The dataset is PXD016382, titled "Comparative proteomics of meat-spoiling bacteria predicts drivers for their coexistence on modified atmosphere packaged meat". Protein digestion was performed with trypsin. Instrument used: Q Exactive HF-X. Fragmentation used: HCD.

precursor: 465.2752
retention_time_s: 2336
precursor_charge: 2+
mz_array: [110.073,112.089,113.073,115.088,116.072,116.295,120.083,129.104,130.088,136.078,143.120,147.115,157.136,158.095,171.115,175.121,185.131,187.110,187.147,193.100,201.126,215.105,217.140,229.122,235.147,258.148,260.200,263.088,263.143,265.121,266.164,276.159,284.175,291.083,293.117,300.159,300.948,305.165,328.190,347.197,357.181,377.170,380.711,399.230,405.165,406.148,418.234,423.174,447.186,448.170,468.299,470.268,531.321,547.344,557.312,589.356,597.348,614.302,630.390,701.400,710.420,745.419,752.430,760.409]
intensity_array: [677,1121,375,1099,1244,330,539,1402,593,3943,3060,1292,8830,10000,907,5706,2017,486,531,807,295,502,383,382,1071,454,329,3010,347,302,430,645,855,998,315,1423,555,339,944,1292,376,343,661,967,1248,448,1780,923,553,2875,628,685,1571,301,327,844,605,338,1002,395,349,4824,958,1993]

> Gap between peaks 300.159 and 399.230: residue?
The residue matching the gap of 99.071 is valine (V), residue mass 99.068.

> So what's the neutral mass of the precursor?
The expression (m/z − 1.00728) × 2 evaluates to 928.536 Da.

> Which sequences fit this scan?
1. AIDVIAAEK (99%)

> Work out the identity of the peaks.
a2 at 157.136, y7 at 745.419, b2 at 185.131, y4 at 418.234, y5 at 531.321, b3 at 300.159, y1-H2O at 129.104, y1 at 147.115, y3 at 347.197, y6 at 630.390, b4 at 399.230, int(IDV) at 328.190, y2 at 276.159, y1-NH3 at 130.088, y2-H2O at 258.148, y5²⁺ at 266.164